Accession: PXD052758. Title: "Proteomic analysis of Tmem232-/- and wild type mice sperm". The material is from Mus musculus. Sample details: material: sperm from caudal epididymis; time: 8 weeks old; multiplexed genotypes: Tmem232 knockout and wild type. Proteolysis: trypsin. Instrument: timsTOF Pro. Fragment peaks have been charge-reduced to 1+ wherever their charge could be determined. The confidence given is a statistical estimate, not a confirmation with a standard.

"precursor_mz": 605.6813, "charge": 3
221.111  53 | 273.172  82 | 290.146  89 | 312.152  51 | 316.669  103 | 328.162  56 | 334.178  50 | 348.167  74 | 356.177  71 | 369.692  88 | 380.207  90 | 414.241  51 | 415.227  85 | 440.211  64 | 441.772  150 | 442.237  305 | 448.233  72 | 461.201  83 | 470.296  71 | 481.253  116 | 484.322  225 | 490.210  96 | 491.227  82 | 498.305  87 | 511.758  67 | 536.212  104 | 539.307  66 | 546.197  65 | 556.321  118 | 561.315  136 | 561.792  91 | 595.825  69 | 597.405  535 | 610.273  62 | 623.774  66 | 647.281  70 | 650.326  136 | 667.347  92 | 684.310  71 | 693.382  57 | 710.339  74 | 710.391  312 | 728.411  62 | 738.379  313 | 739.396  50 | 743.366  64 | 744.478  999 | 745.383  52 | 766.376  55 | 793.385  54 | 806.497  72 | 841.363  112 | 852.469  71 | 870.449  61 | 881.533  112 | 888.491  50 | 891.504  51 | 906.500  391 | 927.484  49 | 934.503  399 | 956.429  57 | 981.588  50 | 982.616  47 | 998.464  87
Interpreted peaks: 484.32 [y4]; 597.41 [y5]; 744.48 [y6]; 881.53 [y7]; 442.24 [b4]; 667.35 [b6]; 334.18 [b6^2+]; 738.38 [b7]; 369.69 [b7^2+]; 934.50 [b9]; 650.33 [b6-17]; 414.24 [a4]; 710.39 [a7]; 481.25 [PVHF internal]
Candidates:
#1 RDVAPQAPVHFLVIPR	strong
PTMs: none
Molecular formula: C84H135N25O20
Intensity explained: 48%
Backbone bonds with an ion: 7 of 15
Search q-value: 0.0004
Source protein: Adenosine 5'-monophosphoramidase HINT2 (Hint2, Q9D0S9)
Position in protein: 79-94
Measured neutral mass: 1814.022 Da
Specificity: one end was not made by the enzyme
Order taken from the database: R1-A4, P5-Q6, P8-V9, V13-R16